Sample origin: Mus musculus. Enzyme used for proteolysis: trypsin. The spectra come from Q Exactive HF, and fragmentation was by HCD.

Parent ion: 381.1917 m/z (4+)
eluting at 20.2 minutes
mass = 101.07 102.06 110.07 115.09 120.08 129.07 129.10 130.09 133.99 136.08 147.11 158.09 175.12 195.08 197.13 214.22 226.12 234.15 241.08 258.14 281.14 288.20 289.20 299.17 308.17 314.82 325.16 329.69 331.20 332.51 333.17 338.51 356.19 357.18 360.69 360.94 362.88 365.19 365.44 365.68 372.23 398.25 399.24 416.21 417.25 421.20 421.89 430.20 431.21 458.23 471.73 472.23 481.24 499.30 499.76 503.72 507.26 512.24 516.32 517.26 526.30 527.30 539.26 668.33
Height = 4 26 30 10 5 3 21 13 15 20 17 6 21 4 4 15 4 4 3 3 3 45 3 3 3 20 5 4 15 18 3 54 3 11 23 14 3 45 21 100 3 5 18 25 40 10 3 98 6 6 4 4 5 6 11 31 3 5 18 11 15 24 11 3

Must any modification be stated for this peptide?
Yes, specifically oxidation on M8.

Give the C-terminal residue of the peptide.
That is arginine (R).

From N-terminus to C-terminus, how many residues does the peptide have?
12 residues in total.

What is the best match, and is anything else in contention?
RSRNTDEM[Oxidation]VELR (confidence 99%)

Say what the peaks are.
b(6)²⁺ 365.68
b(7)²⁺ 430.20
p-CH4SO⁴⁺ 365.19
y(2) 288.20
y(3) 417.25
b(8)²⁺ 503.72
immonium E 102.06
y(1) 175.12
p-CH4SO⁴⁺+i 365.44
y(3)-H2O 399.24
y(4) 516.32
b(7)-H2O²⁺ 421.20
y(1)-NH3 158.09
b(5)²⁺ 308.17
b(5)-H2O²⁺ 299.17

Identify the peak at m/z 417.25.
The ion observed at m/z 417.25 is y(3). It represents the last 3 residues (ELR), charge 1+.

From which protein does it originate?
Heterogeneous nuclear ribonucleoprotein K (Hnrnpk, P61979), residues 35 to 46.

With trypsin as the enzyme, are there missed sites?
The peptide has 2, after R1 and R3.

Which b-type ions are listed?
b5, b6, b7 and b8.